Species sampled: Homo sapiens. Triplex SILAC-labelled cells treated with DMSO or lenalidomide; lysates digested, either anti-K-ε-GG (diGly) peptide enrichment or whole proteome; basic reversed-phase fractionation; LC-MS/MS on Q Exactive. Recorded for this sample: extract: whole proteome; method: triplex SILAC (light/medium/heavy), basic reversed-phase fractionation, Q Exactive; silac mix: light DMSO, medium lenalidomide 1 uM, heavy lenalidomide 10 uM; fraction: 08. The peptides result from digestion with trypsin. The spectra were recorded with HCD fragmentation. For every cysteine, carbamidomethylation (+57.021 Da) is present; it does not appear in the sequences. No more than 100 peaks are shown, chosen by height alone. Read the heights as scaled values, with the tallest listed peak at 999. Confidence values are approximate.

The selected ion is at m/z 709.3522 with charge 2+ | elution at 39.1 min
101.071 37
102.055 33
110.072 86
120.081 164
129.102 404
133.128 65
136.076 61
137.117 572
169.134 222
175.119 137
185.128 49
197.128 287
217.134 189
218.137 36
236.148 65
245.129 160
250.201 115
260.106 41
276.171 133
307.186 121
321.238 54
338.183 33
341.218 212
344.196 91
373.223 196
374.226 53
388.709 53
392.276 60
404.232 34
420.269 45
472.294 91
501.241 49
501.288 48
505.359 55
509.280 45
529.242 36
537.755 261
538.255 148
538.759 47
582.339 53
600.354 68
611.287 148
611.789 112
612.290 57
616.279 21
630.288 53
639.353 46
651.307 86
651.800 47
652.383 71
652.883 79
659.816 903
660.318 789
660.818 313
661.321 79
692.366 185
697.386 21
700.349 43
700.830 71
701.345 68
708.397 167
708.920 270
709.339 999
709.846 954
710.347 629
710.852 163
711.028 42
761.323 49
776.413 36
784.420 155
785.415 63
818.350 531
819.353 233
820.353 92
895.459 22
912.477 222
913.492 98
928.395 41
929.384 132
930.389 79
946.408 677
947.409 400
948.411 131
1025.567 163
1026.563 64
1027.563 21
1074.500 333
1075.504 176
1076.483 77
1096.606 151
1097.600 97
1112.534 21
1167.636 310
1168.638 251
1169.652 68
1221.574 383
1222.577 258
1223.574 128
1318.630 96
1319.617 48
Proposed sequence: VPFKQGMEYYR (99%)
Modified residues: none
Monoisotopic mass: 1416.6860 Da
Precursor mass error: +2.7 ppm
Matched intensity: 54%
Cleavages seen: 10 of 10
Measured neutral mass: 1416.690 Da
Fragment annotation: y10(2+) (659.816), y10(2+)+i (660.318), y7 (946.408), y6 (818.350), y7+i (947.409), y9 (1221.574), y8 (1074.500), y10(2+)+2i (660.818), b2 (197.128), y8(2+) (537.755), y9+i (1222.577), y6+i (819.353), a2 (169.134), internal PFK (373.223), internal PF-28 (217.134), y8+i (1075.504), imm. F (120.081), internal PF (245.129), y8(2+)+i (538.255), y9(2+) (611.287), y1 (175.119), internal FK (276.171), y7-17 (929.384), y7+2i (948.411), y9+2i (1223.574), y9(2+)+i (611.789), y10 (1318.630), y6+2i (820.353), b3 (344.196), b4 (472.294), y10-17(2+) (651.307), y7-17+i (930.389), y10(2+)+3i (661.321), precursor-17(2+) (700.830), b5 (600.354), imm. Y (136.076), y9(2+)+2i (612.290), b5-18 (582.339), y4 (630.288), internal PFK+i (374.226), y3 (501.241), y5 (761.323), y8(2+)+2i (538.759), b6-18 (639.353), precursor-18(2+) (700.349), y7-18 (928.395), imm. Q (101.071), y8-17(2+) (529.242), internal PF-28+i (218.137), internal FKQ (404.232), y2 (338.183), imm. E (102.055)